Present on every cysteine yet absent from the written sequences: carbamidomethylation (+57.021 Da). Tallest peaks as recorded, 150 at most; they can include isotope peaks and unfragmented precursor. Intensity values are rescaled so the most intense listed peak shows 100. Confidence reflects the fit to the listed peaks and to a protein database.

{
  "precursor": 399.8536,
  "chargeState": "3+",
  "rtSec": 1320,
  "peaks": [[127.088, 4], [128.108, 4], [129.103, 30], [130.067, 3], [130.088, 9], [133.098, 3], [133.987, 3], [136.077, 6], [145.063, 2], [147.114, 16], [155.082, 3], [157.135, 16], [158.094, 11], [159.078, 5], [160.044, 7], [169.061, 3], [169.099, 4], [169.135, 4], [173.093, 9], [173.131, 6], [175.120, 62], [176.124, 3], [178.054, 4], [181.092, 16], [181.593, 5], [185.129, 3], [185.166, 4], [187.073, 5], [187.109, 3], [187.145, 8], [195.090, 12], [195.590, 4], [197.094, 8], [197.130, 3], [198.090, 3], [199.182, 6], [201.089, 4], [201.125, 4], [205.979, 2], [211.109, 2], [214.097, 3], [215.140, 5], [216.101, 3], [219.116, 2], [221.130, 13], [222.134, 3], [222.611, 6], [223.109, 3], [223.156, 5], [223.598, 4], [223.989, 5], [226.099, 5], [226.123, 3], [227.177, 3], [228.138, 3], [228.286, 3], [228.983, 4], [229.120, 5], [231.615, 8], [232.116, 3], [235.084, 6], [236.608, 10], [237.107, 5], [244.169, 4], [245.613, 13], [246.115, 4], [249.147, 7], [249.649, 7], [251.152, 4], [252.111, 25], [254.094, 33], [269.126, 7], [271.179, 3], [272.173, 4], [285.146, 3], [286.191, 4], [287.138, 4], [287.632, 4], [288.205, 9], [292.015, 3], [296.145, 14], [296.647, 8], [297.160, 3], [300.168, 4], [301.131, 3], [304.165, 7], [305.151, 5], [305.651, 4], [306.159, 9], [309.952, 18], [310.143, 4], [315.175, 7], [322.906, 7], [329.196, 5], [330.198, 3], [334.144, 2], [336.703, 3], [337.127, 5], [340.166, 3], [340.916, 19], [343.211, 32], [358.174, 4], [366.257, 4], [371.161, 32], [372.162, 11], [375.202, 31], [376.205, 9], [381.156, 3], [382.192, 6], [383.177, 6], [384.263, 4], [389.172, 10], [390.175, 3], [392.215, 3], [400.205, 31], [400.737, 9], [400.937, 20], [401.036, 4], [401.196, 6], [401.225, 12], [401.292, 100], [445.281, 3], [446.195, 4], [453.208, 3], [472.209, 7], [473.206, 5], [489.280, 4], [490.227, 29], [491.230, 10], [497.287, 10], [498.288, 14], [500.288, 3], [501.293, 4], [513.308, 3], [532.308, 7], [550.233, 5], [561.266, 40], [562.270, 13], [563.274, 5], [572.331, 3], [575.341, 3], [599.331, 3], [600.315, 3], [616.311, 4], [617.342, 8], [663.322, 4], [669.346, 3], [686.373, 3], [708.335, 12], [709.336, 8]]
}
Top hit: HNHTFADAER, probability 0.99
PTMs: none; Mass error: +5.6 ppm; Explained intensity: 32%; Bond coverage: 8 of 9; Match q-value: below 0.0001; Observed mass: 1196.539 Da
Explained peaks: 158.094 y1-NH3, 175.120 y1, 176.124 y1 iso1, 195.090 b3^2+, 195.590 b3^2+ iso1, 235.084 b2-NH3, 236.608 b4-H2O^2+, 237.107 b4-H2O^2+ iso1, 245.613 b4^2+, 246.115 b4^2+ iso1, 252.111 b2, 287.138 y2-NH3, 304.165 y2, 310.143 b5-H2O^2+, 334.144 int FAD, 358.174 y3-NH3, 371.161 b3-H2O, 372.162 b3-H2O iso1, 375.202 y3, 376.205 y3 iso1, 389.172 b3, 390.175 b3 iso1, 472.209 b4-H2O, 473.206 y4-NH3, 490.227 y4, 491.230 y4 iso1, 561.266 y5, 562.270 y5 iso1, 563.274 y5 iso2, 708.335 y6, 709.336 y6 iso1

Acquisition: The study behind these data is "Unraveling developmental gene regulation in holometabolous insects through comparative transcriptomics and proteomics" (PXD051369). Species sampled: Bombyx mori. Conditions of this sample: material: whole animal; time: egg, freshly laid (white); stage: egg. The digestion used trypsin. MS/MS on Orbitrap Exploris 480, fragmentation by HCD.